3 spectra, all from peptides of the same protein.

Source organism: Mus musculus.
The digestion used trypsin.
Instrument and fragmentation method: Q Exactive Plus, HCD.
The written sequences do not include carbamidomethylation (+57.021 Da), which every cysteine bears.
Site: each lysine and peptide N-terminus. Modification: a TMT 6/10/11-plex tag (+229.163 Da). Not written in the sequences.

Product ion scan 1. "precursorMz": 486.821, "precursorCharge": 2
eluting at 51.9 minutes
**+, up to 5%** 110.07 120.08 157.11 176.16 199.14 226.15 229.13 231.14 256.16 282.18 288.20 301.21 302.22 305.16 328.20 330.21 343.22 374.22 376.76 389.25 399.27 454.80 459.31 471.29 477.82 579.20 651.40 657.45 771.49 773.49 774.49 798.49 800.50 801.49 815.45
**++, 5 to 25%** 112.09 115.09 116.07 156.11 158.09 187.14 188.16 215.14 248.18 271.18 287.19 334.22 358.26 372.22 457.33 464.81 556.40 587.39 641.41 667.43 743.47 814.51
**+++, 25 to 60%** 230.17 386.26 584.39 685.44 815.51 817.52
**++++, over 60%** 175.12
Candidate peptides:
1) GVVVTLR	90%
Fragment matches: Imm-R-NH3 at 112.09; y1-H2O at 157.11; y1-NH3 at 158.09; y1 at 175.12; TL-CO internal at 187.14; VV internal at 199.14; TL internal at 215.14; tag ion at 230.17; y2-NH3 at 271.18; b1 at 287.19; y2 at 288.20; a2 at 358.26; y3-NH3 at 372.22; b2 at 386.26; y3 at 389.25; a3 at 457.33; y4-NH3 at 471.29; precursor-H2O++ at 477.82; a4 at 556.40; b4 at 584.39; y5 at 587.39; a5 at 657.45; b5-H2O at 667.43; b5 at 685.44

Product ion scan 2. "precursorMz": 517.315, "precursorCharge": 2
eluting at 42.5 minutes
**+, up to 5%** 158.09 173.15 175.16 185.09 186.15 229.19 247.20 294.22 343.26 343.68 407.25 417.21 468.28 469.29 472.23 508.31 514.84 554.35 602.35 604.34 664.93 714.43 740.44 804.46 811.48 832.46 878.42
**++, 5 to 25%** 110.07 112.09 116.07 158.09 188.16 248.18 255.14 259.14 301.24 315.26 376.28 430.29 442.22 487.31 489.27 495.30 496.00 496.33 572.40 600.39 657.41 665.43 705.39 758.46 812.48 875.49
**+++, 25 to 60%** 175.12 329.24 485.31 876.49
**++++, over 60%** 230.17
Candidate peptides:
1) VTGLGTTR	90%
Fragment matches: Imm-R-NH3 at 112.09; y1-NH3 at 158.09; y1 at 175.12; tag ion at 230.17; y2-NH3 at 259.14; a1 at 301.24; b1 at 329.24; y4-NH3 at 417.21; b2 at 430.29; b3-H2O at 469.29; b3 at 487.31; precursor-H2O++ at 508.31; a4 at 572.40; b4 at 600.39; y6 at 604.34; b5 at 657.41; y7 at 705.39; b6 at 758.46

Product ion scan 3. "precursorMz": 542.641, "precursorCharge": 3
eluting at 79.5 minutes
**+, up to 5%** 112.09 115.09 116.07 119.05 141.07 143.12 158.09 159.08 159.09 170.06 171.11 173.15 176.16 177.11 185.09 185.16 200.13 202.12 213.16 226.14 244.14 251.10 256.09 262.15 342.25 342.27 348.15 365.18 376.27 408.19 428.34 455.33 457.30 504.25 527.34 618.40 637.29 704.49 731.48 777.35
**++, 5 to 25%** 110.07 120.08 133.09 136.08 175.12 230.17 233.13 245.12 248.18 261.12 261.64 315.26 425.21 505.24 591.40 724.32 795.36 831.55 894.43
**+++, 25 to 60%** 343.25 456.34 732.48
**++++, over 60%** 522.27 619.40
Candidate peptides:
1) ILYIVASDPYSR	99%
Fragment matches: Imm-R-NH3 at 112.09; Imm-Y at 136.08; AS-H2O internal at 141.07; VA-CO internal at 143.12; y1-NH3 at 158.09; AS internal at 159.08; VA internal at 171.11; y1 at 175.12; IV-CO internal at 185.16; IV internal at 213.16; tag ion at 230.17; PY-CO internal at 233.13; y2-H2O at 244.14; y2-NH3 at 245.12; YS internal at 251.10; PY internal at 261.12; y4++ at 261.64; y2 at 262.15; a1 at 315.26; b1 at 343.25; PYS internal at 348.15; y3-NH3 at 408.19; y3 at 425.21; a2 at 428.34; b2 at 456.34; y9++ at 504.25; y4-NH3 at 505.24; y4 at 522.27; a3 at 591.40; b3 at 619.40; y5 at 637.29; a4 at 704.49; y6 at 724.32; b4 at 732.48; y7-H2O at 777.35; y7 at 795.36; b5 at 831.55; y8 at 894.43

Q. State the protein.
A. E3 ubiquitin-protein ligase HECTD1 (Hectd1, Q69ZR2).